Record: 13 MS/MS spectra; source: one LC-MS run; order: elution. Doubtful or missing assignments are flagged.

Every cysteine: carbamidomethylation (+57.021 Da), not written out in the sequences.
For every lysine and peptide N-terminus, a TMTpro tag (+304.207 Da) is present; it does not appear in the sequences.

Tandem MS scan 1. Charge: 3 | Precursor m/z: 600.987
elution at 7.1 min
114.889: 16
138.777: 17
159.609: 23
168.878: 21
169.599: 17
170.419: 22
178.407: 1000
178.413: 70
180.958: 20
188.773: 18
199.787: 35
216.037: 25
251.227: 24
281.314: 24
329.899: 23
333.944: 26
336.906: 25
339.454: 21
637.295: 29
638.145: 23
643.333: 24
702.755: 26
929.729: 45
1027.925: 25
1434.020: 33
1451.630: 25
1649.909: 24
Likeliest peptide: no reliable match

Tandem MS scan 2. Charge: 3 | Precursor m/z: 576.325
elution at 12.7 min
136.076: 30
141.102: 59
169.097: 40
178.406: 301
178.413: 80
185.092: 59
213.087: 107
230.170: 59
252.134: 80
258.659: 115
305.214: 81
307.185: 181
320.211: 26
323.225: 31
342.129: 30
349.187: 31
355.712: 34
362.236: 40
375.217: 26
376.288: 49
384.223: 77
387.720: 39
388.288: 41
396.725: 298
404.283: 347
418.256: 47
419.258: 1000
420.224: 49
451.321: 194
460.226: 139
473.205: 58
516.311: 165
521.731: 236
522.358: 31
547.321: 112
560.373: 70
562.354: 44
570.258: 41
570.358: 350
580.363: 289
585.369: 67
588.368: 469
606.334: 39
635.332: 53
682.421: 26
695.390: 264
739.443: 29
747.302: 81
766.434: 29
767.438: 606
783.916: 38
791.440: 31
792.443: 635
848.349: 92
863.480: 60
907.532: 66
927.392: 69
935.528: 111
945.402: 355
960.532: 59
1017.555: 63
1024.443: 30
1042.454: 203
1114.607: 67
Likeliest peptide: GGPPPGPAPDEK - 99%
Marked peaks: 141.102 internal PA-CO; 169.097 internal PA; 185.092 internal PD-CO; 213.087 internal PD; 252.134 internal GPP; 305.214 whole tag; 342.129 internal PDE; 349.187 internal GPPP; 362.236 b1+; 387.720 y4-H2O++; 396.725 y4++; 419.258 b2+; 420.224 internal PPGPA; 451.321 y1+; 516.311 b3+; 562.354 y2-H2O+; 580.363 y2+; 606.334 y9++; 695.390 y3+; 739.443 a6+; 767.438 b6+; 792.443 y4+; 863.480 y5+; 907.532 a8+; 935.528 b8+; 960.532 y6+; 1017.555 y7+; 1114.607 y8+

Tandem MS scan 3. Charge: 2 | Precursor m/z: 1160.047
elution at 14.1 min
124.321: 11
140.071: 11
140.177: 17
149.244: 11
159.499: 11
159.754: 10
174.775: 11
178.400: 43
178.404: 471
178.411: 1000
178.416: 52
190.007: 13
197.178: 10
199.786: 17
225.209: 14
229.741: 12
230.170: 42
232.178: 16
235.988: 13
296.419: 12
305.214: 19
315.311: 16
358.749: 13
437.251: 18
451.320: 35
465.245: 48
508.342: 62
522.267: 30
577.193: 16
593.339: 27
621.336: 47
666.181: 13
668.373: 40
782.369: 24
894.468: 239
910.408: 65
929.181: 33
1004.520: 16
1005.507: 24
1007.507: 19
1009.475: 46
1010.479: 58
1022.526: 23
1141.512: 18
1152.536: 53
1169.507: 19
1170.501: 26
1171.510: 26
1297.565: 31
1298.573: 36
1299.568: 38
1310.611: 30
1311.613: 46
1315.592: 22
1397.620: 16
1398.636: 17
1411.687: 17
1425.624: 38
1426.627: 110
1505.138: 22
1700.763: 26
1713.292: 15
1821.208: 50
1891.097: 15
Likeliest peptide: CGVCEVCQQPECGK - 99%
Marked peaks: 305.214 whole tag; 437.251 a1+; 451.320 y1+; 465.245 b1+; 508.342 y2+; 522.267 b2+; 593.339 a3+; 621.336 b3+; 668.373 y3+; 894.468 y5+; 910.408 b5+; 1004.520 y6-H2O+; 1005.507 y6-NH3+; 1009.475 b6+; 1010.479 b6+ iso1; 1022.526 y6+; 1141.512 a7+; 1169.507 b7+; 1170.501 b7+ iso1; 1171.510 b7+ iso2; 1297.565 b8+; 1298.573 b8+ iso1; 1299.568 b8+ iso2; 1310.611 y8+; 1311.613 y8+ iso1; 1425.624 b9+

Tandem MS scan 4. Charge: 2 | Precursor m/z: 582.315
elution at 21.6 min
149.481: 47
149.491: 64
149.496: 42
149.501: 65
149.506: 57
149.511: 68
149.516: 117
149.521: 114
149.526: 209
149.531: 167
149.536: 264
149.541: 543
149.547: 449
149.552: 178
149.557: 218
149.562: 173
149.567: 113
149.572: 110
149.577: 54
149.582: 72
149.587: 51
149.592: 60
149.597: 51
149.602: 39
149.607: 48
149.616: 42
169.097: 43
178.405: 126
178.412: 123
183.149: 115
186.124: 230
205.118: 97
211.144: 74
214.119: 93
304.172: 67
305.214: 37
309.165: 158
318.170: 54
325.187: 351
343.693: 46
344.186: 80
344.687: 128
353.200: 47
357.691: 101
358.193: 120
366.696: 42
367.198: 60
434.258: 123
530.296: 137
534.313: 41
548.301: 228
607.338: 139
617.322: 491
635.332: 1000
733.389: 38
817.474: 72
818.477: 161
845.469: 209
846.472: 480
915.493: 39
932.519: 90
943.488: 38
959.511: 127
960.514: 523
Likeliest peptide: ENSPLNVS - 90%
Marked peaks: 205.118 y2+; 305.214 whole tag; 325.187 internal PLN; 434.258 b1+; 548.301 b2+; 607.338 a3+; 617.322 b3-H2O+; 635.332 b3+; 817.474 a5+; 845.469 b5+; 959.511 b6+

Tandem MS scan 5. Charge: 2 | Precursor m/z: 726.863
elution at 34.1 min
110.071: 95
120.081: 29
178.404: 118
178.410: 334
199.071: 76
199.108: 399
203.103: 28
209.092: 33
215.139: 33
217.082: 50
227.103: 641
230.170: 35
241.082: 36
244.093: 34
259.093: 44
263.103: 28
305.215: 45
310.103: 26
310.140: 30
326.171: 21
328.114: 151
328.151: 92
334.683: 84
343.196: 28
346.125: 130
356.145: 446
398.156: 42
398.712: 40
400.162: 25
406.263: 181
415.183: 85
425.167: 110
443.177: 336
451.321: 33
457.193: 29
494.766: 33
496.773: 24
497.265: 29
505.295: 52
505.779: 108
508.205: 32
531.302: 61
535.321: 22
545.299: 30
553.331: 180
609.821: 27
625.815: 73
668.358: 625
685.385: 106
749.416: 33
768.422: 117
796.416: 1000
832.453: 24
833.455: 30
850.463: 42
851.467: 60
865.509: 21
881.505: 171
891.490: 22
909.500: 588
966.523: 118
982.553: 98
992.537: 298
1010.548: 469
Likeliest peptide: unidentified

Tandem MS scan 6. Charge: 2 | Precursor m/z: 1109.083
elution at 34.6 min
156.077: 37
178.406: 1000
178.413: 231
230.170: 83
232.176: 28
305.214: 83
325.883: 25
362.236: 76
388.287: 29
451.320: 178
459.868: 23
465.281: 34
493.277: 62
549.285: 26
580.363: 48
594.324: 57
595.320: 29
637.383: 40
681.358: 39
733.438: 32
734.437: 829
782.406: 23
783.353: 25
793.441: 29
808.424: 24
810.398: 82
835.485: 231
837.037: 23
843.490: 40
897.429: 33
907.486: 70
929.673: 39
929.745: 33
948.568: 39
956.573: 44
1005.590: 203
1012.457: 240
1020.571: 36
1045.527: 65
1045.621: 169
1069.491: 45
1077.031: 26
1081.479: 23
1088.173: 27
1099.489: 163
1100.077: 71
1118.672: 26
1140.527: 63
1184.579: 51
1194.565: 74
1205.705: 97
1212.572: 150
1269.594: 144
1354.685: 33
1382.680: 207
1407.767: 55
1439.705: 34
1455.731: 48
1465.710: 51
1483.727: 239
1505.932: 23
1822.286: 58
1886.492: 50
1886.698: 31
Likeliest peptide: GMTSESDSIGLTPGEK - 99%
Marked peaks: 305.214 whole tag; 362.236 b1+; 451.320 y1+; 465.281 a2+; 493.277 b2+; 580.363 y2+; 594.324 b3+; 637.383 y3+; 681.358 b4+; 734.437 y4+; 782.406 a5+; 810.398 b5+; 835.485 y5+; 897.429 b6+; 948.568 y6+; 1005.590 y7+; 1012.457 b7+; 1081.479 b8-H2O+; 1099.489 b8+; 1100.077 precursor-H2O++; 1118.672 y8+; 1184.579 a9+; 1194.565 b9-H2O+; 1205.705 y9+; 1212.572 b9+; 1269.594 b10+; 1354.685 a11+; 1382.680 b11+; 1407.767 y11+; 1455.731 a12+; 1465.710 b12-H2O+; 1483.727 b12+

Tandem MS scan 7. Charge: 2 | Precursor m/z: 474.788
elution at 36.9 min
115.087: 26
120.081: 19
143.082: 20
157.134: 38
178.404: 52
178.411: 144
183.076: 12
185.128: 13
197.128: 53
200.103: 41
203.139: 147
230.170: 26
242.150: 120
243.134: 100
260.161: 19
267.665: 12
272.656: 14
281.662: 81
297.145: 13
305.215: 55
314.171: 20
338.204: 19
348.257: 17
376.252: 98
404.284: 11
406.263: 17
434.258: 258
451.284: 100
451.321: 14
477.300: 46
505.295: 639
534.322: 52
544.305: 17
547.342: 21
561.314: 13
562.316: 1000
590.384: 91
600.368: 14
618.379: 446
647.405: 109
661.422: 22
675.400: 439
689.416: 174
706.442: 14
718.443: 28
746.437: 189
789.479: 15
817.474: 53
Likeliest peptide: no reliable match

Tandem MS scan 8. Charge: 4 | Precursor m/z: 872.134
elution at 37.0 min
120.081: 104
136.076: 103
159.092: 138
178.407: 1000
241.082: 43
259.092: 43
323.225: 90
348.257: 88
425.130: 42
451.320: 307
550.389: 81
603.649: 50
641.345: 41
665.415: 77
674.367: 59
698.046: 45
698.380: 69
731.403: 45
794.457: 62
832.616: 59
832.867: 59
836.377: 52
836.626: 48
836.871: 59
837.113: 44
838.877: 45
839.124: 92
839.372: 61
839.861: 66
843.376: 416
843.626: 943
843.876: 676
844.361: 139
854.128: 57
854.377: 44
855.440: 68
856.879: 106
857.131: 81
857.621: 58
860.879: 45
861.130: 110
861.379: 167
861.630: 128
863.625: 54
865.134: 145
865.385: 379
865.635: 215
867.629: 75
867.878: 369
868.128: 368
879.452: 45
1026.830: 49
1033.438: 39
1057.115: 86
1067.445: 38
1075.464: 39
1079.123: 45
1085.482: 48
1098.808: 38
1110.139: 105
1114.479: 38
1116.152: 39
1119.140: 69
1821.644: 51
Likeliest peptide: none found

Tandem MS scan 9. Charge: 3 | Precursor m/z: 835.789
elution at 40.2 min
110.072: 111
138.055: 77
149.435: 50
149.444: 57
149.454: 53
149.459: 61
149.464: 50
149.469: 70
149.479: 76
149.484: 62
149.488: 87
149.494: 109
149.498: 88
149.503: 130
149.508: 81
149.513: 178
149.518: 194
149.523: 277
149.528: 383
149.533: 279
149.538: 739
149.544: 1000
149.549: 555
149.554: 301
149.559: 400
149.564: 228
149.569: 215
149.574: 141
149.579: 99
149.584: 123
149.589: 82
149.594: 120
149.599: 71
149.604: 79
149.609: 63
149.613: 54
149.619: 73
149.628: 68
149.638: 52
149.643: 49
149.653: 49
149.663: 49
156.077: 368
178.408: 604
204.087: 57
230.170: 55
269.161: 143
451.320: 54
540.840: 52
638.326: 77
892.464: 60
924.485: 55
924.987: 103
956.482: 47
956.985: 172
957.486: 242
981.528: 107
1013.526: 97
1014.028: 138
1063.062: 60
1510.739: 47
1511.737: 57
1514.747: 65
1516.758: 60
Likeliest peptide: unknown

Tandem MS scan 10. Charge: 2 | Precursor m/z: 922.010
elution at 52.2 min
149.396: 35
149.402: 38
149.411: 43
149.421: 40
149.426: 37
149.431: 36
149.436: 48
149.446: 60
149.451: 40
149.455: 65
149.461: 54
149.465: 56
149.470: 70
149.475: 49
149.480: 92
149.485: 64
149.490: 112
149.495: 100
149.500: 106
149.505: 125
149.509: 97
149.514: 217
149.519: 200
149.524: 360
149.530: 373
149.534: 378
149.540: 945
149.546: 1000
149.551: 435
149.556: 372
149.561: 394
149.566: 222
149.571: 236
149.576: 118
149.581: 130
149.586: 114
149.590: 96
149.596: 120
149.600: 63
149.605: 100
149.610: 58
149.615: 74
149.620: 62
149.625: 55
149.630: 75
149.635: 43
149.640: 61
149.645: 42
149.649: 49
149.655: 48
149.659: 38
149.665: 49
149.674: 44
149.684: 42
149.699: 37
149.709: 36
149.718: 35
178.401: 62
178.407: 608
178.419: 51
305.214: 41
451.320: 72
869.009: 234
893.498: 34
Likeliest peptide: no confident match

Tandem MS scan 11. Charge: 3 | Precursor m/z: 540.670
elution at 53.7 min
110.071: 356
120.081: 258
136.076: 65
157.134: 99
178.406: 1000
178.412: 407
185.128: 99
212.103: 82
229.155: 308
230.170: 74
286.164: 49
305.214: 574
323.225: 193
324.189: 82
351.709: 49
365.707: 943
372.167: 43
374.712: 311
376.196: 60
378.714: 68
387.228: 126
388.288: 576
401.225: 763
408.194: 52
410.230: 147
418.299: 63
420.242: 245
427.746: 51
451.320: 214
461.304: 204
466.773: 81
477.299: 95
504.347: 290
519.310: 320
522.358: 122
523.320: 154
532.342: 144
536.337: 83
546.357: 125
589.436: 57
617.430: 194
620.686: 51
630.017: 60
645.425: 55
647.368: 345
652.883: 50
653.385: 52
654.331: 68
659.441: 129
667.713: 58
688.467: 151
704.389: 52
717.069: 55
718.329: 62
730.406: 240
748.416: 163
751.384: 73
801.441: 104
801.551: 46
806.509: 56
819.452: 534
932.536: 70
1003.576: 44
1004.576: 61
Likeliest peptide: unidentified

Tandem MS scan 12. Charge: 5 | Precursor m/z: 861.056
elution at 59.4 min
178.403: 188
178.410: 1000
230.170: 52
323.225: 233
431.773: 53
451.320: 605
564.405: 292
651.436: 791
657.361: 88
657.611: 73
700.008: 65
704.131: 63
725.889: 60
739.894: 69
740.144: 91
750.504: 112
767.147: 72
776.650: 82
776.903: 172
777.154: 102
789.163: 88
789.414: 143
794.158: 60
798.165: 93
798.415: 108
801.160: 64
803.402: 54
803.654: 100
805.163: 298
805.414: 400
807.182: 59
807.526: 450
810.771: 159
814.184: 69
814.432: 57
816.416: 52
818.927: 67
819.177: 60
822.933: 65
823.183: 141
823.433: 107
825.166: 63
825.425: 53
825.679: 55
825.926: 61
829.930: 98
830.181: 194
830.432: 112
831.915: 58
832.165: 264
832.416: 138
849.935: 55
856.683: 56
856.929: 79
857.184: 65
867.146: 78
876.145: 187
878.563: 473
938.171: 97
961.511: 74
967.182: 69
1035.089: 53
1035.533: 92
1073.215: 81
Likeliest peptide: no peptide assigned

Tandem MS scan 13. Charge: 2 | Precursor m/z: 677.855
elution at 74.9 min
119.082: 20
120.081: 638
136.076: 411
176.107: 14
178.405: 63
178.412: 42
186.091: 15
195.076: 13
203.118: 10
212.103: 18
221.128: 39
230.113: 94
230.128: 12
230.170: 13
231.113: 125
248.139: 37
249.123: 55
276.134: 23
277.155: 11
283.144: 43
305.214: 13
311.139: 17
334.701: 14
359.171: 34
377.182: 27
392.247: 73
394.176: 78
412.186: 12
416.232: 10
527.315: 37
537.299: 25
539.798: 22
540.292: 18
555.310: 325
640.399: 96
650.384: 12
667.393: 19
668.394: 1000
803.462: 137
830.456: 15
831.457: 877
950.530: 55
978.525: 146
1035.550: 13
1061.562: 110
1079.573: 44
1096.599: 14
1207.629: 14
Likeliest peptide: unidentified

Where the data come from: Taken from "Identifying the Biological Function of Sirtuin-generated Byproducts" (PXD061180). Material from Homo sapiens was analysed. The study asks whether O-acetyl-ADP-ribose, a byproduct of sirtuin deacetylation, and related metabolites bind proteins. HCT116 cell lysates were treated with water or each metabolite, heated over a temperature gradient, and the soluble proteome was quantified in one TMTpro multiplex using a proteome integral solubility (PISA) assay. The runs are basic reversed-phase fractions of that single multiplex. Conditions of this sample: strain: HCT116; material: cell lysate; extract: soluble fraction after 48-58 °C heat gradient; multiplexed treatments: water control, O-acetyl-ADP-ribose, ADP-ribose, nicotinamide, NAD, AMP (1 mM each). Digestion of the proteins employed trypsin. Acquisition details: instrument Orbitrap Fusion Lumos, fragmentation HCD.